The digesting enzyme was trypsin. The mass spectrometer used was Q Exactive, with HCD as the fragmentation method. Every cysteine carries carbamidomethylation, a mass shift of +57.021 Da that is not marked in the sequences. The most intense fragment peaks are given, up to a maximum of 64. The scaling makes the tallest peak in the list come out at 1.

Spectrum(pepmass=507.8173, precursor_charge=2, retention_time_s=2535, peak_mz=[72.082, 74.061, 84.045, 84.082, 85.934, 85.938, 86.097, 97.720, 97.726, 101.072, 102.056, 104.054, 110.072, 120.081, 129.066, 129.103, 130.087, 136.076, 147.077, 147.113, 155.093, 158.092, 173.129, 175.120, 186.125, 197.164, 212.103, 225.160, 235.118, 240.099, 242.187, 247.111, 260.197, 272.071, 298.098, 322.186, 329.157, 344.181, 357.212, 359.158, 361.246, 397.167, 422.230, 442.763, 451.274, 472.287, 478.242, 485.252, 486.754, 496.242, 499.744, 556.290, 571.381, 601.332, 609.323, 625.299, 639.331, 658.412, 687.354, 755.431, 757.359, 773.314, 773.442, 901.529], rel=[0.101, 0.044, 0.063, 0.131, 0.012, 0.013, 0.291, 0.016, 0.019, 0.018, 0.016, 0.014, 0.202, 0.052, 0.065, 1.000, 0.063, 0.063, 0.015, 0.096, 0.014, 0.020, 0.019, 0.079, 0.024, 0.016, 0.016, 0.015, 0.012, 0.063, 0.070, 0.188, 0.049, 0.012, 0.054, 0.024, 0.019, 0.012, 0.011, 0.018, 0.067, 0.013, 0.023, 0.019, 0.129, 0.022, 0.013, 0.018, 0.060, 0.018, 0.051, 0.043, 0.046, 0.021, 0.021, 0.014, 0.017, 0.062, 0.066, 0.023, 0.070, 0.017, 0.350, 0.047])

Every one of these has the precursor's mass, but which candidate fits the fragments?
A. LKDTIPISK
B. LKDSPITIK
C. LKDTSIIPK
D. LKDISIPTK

Answer: B
b and y ions matched in the spectrum: 7 for A, 11 for B, 7 for C and 7 for D.

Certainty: 0.99
Assignments: 147.11 [y1], 260.20 [y2], 361.25 [y3], 571.38 [y5], 658.41 [y6], 773.44 [y7], 901.53 [y8], 451.27 [y8^2], 242.19 [b2], 357.21 [b3], 755.43 [b7], 129.10 [y1-H2O], 130.09 [y1-NH3], 442.76 [y8-NH3^2], 225.16 [b2-NH3], 74.06 [immonium T], 84.08 [immonium K-NH3], 86.10 [immonium L/I]